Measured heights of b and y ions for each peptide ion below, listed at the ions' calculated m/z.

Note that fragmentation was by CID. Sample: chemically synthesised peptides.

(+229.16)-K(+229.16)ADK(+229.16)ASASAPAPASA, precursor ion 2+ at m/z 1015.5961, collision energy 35
345.18 2 y4
416.21 18 y5
513.27 4 y6
584.30 16 y7
587.43 12 b1
629.35 2 y12^2+
658.47 5 b2
680.43 2 b7^2+
722.39 1 y14^2+
723.95 66 b8^2+
742.37 2 y9
759.47 18 b9^2+
773.49 86 b3
807.99 100 b10^2+
829.41 7 y10
843.51 33 b11^2+
892.04 60 b12^2+
900.44 4 y11
927.56 14 b13^2+
971.07 68 b14^2+
1130.75 8 b4
1201.79 2 b5
1257.70 44 y12
1288.82 14 b6
1359.86 3 b7
1372.73 3 y13
1443.76 7 y14
1446.89 40 b8
1517.93 8 b9
1614.98 19 b10
1686.02 3 b11

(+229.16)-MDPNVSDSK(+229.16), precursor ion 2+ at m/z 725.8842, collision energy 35
333.19 3 y4^2+
361.21 6 b1
376.28 3 y1
463.31 46 y2
476.24 100 b2
578.33 2 y3
665.37 8 y4
687.33 3 b4
764.44 2 y5
786.40 4 b5
873.43 2 b6
878.48 1 y6
975.53 96 y7
988.46 34 b7
1075.49 1 b8
1090.56 5 y8

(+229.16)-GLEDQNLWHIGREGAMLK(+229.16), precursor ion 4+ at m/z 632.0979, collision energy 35
245.18 1 y2^2+
310.70 1 y3^2+
345.21 3 y7^3+
346.22 1 y4^2+
376.28 27 y1
400.28 6 b2
401.91 1 y9^3+
439.25 4 y6^2+
447.59 23 y10^3+
489.36 19 y2
509.62 9 y11^3+
517.30 9 y7^2+
529.32 15 b3
545.82 27 y8^2+
547.32 10 y12^3+
550.30 10 b12^3+
585.33 13 y13^3+
602.36 47 y9^2+
612.32 24 b14^3+
620.40 41 y3
636.00 8 b15^3+
644.35 22 b4
661.84 15 b9^2+
666.36 6 y15^3+
670.89 100 y10^2+
679.68 19 b16^3+
691.44 5 y4
709.37 6 y16^3+
717.37 10 b17^3+
718.38 13 b10^2+
746.89 6 b11^2+
748.46 6 y5
763.93 73 y11^2+
772.40 12 b5
820.47 12 y12^2+
824.94 6 b12^2+
877.50 8 y6
886.45 19 b6
889.46 3 b13^2+
917.97 3 b14^2+
941.52 3 y14^2+
953.49 6 b15^2+
999.53 15 b7
1019.01 3 b16^2+
1090.62 3 y8
1185.61 6 b8

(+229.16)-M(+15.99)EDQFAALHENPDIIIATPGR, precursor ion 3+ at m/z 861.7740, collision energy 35
329.19 3 y3
430.24 2 y4
501.28 3 y5
614.36 4 y6
621.28 3 b3
644.81 7 b9^2+
709.33 14 b10^2+
716.88 9 y13^2+
727.45 4 y7
749.33 3 b4
766.36 18 b11^2+
773.42 2 y14^2+
808.94 2 y15^2+
814.88 1 b12^2+
840.53 100 y8
844.46 3 y16^2+
872.40 3 b13^2+
896.40 2 b5
928.94 4 b14^2+
955.56 1 y9
967.44 2 b6
982.02 2 y18^2+
985.48 6 b15^2+
1038.48 4 b7
1039.54 3 y19^2+
1042.02 3 b16^2+
1052.61 14 y10
1077.54 4 b17^2+
1128.06 1 b18^2+
1151.56 8 b8
1166.65 8 y11
1295.70 7 y12
1432.75 2 y13

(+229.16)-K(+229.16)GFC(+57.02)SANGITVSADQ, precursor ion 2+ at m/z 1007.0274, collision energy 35
420.17 2 y4
519.24 1 y5
587.43 4 b1
612.33 4 b7^2+
620.29 1 y6
640.84 15 b8^2+
644.45 1 b2
697.39 26 b9^2+
747.91 28 b10^2+
790.39 3 y8
791.52 3 b3
797.44 16 b11^2+
840.96 19 b12^2+
876.48 11 b13^2+
904.44 1 y9
933.99 100 b14^2+
951.55 3 b4
975.47 10 y10
1038.58 1 b5
1109.62 5 b6
1223.66 5 b7
1280.68 3 b8
1393.77 14 b9
1426.63 1 y14
1494.81 3 b10
1593.88 3 b11

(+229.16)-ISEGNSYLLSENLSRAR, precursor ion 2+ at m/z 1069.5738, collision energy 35
343.25 25 b1
402.26 10 y3
430.29 20 b2
489.29 5 y4
559.33 75 b3
602.37 10 y5
616.35 15 b4
704.88 5 y12^2+
716.42 65 y6
730.39 30 b5
790.41 75 y14^2+
817.43 35 b6
845.46 15 y7
854.93 10 y15^2+
898.45 35 y16^2+
932.49 25 y8
947.00 55 b15^2+
980.49 45 b7
982.52 100 b16^2+
1045.57 70 y9
1093.57 55 b8
1158.66 15 y10
1206.66 60 b9
1293.69 20 b10
1321.72 20 y11
1408.75 20 y12
1422.73 65 b11
1522.80 5 y13
1536.77 20 b12
1579.82 55 y14
1649.86 20 b13
1736.89 20 b14
1795.89 10 y16
1892.99 20 b15
1964.03 35 b16

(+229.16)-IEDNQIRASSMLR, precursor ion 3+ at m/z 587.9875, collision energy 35
175.12 9 y1
253.64 4 y4^2+
288.20 4 y2
343.25 21 b1
410.73 4 y7^2+
419.24 5 y3
467.27 11 y8^2+
472.30 53 b2
506.28 12 y4
531.30 11 y9^2+
549.81 19 b7^2+
593.31 12 y5
628.84 9 b9^2+
645.83 32 y11^2+
664.34 39 y6
672.36 26 b10^2+
701.37 32 b4
710.35 21 y12^2+
737.88 95 b11^2+
794.42 100 b12^2+
829.43 19 b5
942.51 7 b6

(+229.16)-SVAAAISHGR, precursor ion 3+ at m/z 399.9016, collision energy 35
175.12 5 y1
185.10 10 y3^2+
228.62 15 y4^2+
232.14 10 y2
285.16 21 y5^2+
317.20 1 b1
320.68 16 y6^2+
356.20 8 y7^2+
369.20 33 y3
391.72 4 y8^2+
416.27 5 b2
456.23 100 y4
483.78 4 b8^2+
487.31 16 b3
512.29 3 b9^2+
558.34 40 b4
569.32 23 y5
629.38 72 b5
640.35 7 y6
711.39 1 y7
742.47 7 b6
829.50 2 b7

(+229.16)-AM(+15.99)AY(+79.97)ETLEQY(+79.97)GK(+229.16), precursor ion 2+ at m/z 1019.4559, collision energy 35
301.21 24 b1
376.28 51 y1
433.30 45 y2
448.24 25 b2
519.28 15 b3
523.76 2 y6^2+
676.33 56 y3
760.32 3 y9^2+
762.31 33 b4
795.84 7 y10^2+
804.39 19 y4
869.36 8 y11^2+
891.35 61 b5
933.43 32 y5
992.40 51 b6
1046.51 45 y6
1105.48 45 b7
1147.56 70 y7
1234.53 100 b8
1276.60 14 y8
1362.58 30 b9
1519.63 17 y9
1590.67 39 y10
1605.61 29 b10
1662.64 10 b11
1737.70 20 y11

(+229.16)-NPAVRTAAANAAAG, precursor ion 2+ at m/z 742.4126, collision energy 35
344.21 12 b1
470.28 1 b7^2+
505.80 2 b8^2+
512.30 3 b3
541.32 4 b9^2+
598.34 33 b10^2+
611.37 5 b4
633.86 52 b11^2+
669.38 100 b12^2+
704.90 65 b13^2+
767.47 1 b5
873.45 3 y10
939.56 2 b7
972.52 2 y11
1010.59 3 b8
1043.56 1 y12
1081.63 3 b9
1140.61 25 y13
1195.67 1 b10
1266.71 1 b11

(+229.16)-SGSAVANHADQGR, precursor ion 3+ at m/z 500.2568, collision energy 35
175.12 3 y1
232.14 5 y2
317.20 1 b1
342.16 42 y6^2+
360.20 75 y3
374.22 2 b2
399.19 19 y7^2+
434.70 18 y8^2+
461.26 23 b3
475.23 44 y4
477.25 71 b8^2+
484.24 10 y9^2+
512.77 27 b9^2+
519.76 3 y10^2+
532.29 37 b4
546.26 77 y5
563.27 6 y11^2+
570.29 100 b10^2+
631.36 42 b5
634.32 10 b11^2+
662.83 12 b12^2+
683.32 27 y6
702.40 32 b6
797.36 15 y7
816.44 41 b7
868.40 7 y8

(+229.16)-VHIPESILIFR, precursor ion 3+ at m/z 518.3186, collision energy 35
233.65 1 b2^2+
290.19 3 b3^2+
322.19 2 y2
329.24 1 b1
403.24 5 b5^2+
435.27 5 y3
446.76 4 b6^2+
466.30 20 b2
487.79 100 y8^2+
503.30 3 b7^2+
544.33 5 y9^2+
548.36 9 y4
559.84 4 b8^2+
579.38 48 b3
616.38 1 b9^2+
661.44 3 y5
748.47 12 y6
877.51 3 y7
974.57 8 y8